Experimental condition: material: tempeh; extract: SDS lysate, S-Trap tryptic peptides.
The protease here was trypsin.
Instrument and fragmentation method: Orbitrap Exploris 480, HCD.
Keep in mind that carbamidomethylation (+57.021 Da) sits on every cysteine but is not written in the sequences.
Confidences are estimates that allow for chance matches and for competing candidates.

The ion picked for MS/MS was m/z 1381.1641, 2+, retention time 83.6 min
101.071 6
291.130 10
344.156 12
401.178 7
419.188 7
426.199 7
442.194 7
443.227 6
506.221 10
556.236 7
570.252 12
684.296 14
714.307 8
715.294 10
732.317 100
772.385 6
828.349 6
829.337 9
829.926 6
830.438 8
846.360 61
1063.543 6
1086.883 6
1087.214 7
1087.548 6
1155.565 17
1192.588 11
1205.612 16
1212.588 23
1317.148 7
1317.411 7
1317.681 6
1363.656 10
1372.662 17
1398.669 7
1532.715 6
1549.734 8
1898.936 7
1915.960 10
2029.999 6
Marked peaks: y7 732.317; y8 846.360; y12 1212.588; y11 1155.565; int PESQQ 570.252; b3 344.156; b10 1192.588; y7-NH3 715.294; y5 506.221; y3 291.130; b17 1915.960; b12 1363.656; y8-NH3 829.337; y7-H2O 714.307; b13 1549.734; int PESQ 442.194; y13 1398.669; y4 419.188; y4-H2O 401.178; b17-NH3 1898.936; b4-NH3 426.199; a1 101.071; b7 772.385; b18 2029.999; b9 1063.543; y8-H2O 828.349; b4 443.227; b13-NH3 1532.715
Interpretation: QSQVSELKYEGNWGPLVNPESQQGS - 0.99
Mods: none
Monoisotopic mass: 2760.2991 Da
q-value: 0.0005
Peptide ends: one end was not made by the enzyme
Stretches of unproven order: Q1-Q3, S5-L7, K8-Y9, G11-N12, P15-V17, P19-E20, Q23-S25